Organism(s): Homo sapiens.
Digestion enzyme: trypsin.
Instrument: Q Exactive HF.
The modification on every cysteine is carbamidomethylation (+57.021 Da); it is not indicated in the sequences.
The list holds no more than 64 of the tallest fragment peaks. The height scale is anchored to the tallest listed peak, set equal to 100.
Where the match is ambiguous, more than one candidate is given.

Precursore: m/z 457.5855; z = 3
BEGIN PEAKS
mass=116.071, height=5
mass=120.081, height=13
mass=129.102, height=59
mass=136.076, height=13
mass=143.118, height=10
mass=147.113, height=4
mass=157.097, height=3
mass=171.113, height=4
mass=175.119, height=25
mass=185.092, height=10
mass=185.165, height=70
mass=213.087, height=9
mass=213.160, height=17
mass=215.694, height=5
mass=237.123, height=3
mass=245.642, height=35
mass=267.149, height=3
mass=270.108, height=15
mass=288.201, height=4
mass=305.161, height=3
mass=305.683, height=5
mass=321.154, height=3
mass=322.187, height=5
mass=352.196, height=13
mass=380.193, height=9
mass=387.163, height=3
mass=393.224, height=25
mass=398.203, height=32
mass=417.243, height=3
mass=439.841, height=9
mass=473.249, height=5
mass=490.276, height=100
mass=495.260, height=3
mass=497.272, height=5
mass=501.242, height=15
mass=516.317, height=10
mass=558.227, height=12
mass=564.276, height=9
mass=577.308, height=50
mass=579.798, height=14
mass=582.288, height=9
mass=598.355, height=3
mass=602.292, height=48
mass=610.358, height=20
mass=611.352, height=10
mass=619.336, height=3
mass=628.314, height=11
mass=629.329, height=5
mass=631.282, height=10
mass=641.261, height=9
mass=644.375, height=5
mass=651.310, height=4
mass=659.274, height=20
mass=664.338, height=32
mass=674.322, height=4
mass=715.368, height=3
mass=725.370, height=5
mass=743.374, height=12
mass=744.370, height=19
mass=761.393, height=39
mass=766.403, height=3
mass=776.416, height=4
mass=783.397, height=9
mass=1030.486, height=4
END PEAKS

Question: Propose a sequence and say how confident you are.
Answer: LVKGPDPSSPAFR
Assignment confidence: 99%

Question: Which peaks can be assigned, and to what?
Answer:
  120.081 immonium F
  157.097 internal-PS-CO
  175.119 y1
  185.092 internal-PS
  185.165 a2
  213.087 internal-PD
  213.160 b2
  245.642 y4^2
  270.108 internal-GPD
  305.161 y2-NH3
  305.683 b6^2
  322.187 y2
  393.224 y3
  398.203 internal-KGPD
  473.249 y4-NH3
  490.276 y4
  577.308 y5
  579.798 y11^2
  610.358 b6
  629.329 y12^2
  664.338 y6
  743.374 y7-H2O
  744.370 y7-NH3
  761.393 y7
  1030.486 y10
Probable second peptide in the scan: DRDGNTLTYYR, 3+, precursor 458.55. Ions: b3 387.163, y3 501.242, b5 558.227, y4 602.292, b6 659.274